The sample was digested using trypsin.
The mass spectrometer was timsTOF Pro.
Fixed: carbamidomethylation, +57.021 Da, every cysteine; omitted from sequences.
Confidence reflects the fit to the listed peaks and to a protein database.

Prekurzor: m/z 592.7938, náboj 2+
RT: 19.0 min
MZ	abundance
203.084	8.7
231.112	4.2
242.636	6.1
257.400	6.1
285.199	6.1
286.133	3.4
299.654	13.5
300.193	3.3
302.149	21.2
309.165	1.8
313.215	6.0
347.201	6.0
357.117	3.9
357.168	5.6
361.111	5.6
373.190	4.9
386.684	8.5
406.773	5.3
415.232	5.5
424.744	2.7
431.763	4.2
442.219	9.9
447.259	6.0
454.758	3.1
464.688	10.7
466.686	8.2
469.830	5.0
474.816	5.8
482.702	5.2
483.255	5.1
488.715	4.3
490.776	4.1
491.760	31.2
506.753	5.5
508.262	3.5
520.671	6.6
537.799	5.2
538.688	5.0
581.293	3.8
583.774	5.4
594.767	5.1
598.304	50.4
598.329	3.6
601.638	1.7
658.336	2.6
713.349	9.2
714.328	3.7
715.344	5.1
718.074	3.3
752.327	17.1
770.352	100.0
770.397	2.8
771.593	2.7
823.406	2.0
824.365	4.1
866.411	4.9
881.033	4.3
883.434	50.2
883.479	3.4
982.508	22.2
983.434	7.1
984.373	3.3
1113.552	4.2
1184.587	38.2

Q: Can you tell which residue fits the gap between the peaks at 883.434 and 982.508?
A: The two peaks differ by 99.074; this matches valine (V), residue mass 99.068.

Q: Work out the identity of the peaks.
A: 347.201: y3, 598.304: y6, 299.654: y6^2, 357.168: y7^2, 770.352: y8, 883.434: y9, 442.219: y9^2, 982.508: y10, 491.760: y10^2, 1113.552: y11, 203.084: b2, 302.149: b3, 415.232: b4, 866.411: y9-NH3

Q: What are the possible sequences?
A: AMVLGDGGHATR
Match probability: 99%
Other contenders: none found

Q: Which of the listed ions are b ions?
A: b2, b3 and b4.

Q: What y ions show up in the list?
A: y3, y6, y7, y8, y9, y10 and y11.

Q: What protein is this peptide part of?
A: FtsZ-localized protein C (fzlC, A0A0H3C3S1), residues 234 to 245.

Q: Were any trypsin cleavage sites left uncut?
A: The peptide contains none.